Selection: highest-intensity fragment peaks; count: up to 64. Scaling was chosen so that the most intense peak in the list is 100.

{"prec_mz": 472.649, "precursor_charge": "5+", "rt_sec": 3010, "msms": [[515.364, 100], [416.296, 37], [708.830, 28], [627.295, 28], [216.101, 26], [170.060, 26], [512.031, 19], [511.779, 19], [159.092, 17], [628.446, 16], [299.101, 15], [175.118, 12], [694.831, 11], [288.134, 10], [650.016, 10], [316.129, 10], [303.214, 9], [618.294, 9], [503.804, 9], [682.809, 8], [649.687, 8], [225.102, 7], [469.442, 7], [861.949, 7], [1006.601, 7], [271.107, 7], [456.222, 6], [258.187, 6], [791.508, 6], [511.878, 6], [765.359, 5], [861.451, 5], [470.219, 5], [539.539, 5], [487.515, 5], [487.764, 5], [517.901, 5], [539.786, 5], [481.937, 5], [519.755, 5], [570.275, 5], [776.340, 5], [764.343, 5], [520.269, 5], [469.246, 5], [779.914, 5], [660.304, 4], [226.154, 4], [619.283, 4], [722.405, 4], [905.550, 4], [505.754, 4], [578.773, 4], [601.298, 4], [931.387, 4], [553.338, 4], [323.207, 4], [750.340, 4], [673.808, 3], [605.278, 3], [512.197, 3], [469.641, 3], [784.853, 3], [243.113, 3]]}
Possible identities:
1. WEPPKYDGGSHVTNYIVLKR (confident)
Modified residues: none
Intensity explained: 51%
Source protein: Titin (Ttn, A2ASS6)
Location: 28380-28399
Residues the ladder does not order: W1-E2, P4-K5, G8-H11
Peaks accounted for: imm W (159.092), y1 (175.118), internal PK (226.154), y4(2+) (258.187), a2 (288.134), y2 (303.214), b2 (316.129), internal PPK (323.207), y3 (416.296), precursor-NH3(5+) (469.246), precursor-NH3(5+) M+1 (469.442), precursor-NH3(5+) M+2 (469.641), y13(3+) (481.937), y8(2+) (503.804), y4 (515.364), y9(2+) (553.338), internal PPKYD (601.298), y5 (628.446), y17(3+) (649.687), y17(3+) M+1 (650.016), y13(2+) (722.405), b14-NH3(2+) (776.340), y14(2+) (779.914), b14(2+) (784.853), y6 (791.508), y15(2+) (861.451), y15(2+) M+1 (861.949), y7 (905.550), y8 (1006.601)

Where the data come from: The sample originates from Mus musculus. Conditions of this sample: material: tibialis anterior muscle (pooled); extract: diGly (K-ε-GG) ubiquitin remnant peptide enrichment. Proteolysis: trypsin. Peptides were fragmented with HCD and the spectra were recorded on Orbitrap Fusion Lumos.